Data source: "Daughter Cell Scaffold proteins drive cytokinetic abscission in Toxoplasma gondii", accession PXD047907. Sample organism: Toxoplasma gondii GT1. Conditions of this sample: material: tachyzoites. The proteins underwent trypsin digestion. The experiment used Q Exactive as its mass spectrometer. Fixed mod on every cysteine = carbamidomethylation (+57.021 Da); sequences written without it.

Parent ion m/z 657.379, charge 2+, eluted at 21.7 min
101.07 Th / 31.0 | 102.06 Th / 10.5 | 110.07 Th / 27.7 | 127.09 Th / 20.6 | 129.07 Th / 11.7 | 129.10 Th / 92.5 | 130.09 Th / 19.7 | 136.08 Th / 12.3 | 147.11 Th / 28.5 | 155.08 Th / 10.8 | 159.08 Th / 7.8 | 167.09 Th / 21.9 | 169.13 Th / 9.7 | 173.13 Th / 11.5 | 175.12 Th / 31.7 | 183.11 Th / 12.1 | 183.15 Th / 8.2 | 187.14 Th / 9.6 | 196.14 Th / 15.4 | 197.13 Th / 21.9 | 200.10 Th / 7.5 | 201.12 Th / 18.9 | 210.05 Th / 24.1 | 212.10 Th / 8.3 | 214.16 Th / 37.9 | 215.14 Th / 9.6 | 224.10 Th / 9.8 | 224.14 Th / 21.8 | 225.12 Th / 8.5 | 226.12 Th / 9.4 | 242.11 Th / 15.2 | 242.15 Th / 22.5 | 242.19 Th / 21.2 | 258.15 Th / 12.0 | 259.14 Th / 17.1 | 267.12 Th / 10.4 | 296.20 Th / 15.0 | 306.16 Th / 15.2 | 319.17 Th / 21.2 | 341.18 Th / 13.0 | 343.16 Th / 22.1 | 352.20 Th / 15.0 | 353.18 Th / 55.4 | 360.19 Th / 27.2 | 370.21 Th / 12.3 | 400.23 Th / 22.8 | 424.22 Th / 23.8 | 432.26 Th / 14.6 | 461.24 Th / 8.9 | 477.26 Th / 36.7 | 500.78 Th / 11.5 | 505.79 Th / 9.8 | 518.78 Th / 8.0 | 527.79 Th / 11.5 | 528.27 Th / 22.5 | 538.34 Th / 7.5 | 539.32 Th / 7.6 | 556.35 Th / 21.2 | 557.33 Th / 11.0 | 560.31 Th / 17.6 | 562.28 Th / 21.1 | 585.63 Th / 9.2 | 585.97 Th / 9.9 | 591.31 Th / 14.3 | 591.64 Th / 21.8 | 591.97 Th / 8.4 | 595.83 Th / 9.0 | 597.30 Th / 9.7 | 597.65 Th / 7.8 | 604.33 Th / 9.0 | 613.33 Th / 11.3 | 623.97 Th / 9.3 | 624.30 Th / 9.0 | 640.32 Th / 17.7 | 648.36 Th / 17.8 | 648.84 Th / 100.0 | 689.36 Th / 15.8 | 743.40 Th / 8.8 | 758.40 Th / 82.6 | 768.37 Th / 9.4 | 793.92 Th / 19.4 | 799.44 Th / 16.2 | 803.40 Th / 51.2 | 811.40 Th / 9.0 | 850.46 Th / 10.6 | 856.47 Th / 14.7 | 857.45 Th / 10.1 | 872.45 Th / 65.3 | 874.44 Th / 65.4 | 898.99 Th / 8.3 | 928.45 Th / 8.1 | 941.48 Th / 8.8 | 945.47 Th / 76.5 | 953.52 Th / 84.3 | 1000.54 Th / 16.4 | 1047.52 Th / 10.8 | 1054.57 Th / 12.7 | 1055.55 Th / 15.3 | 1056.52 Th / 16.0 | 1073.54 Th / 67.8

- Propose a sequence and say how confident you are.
  1. VTLKNPVTNAEK (confidence 99%)

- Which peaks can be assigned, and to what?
  102.06 is E immonium, 129.10 is y1-H2O, 130.09 is y1-NH3, 147.11 is y1, 173.13 is a2, 183.11 is b2-H2O, 201.12 is b2, 258.15 is y2-H2O, 296.20 is b3-H2O, 461.24 is y4, 500.78 is y9++, 538.34 is b5-H2O, 539.32 is b5-NH3, 556.35 is b5, 562.28 is y5, 758.40 is y7, 872.45 is y8, 1000.54 is y9